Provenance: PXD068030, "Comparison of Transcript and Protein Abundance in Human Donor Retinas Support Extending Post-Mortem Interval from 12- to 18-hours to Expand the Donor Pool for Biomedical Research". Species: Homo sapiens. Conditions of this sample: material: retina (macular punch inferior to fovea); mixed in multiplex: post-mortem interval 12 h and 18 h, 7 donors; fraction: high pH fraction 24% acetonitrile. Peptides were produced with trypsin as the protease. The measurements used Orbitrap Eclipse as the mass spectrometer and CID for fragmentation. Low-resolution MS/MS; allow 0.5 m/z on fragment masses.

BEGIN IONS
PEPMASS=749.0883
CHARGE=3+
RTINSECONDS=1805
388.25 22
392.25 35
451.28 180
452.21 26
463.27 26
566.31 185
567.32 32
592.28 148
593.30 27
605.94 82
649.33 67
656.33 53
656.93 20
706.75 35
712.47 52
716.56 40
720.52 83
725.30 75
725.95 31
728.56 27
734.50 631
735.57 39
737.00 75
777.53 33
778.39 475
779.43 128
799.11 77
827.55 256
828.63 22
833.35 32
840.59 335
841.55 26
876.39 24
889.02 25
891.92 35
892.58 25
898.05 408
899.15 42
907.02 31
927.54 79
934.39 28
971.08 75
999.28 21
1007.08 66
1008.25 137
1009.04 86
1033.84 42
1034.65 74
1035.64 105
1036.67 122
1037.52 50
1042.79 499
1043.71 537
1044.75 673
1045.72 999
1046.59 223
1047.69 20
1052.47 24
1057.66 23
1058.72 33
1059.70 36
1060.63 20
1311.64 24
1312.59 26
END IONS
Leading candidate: (tmtpro)-SAEGPSTTK(tmtpro)PDDK(tmtpro), probability 99%
Calculated monoisotopic mass: 2244.2419 Da
Precursor mass error: +0.5 ppm
Share of listed intensity explained: 43%
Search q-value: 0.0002
Protein's organism: Homo sapiens
Precursor neutral mass: 2244.243 Da
What each peak is: y1 451.28, y2 566.31, y4 778.39, y5²⁺ 605.94, y6 1311.64, y6²⁺ 656.33, y9²⁺ 799.11, y10²⁺ 827.55, y11²⁺ 891.92, y12²⁺ 927.54, b1 392.25, b2 463.27, b3 592.28, b4 649.33, b6 833.35, b7 934.39, b8 1035.64, b9²⁺ 734.50, b11²⁺ 840.59, b12²⁺ 898.05, y1+i 452.21, y2+i 567.32, b3+i 593.30, y4+i 779.43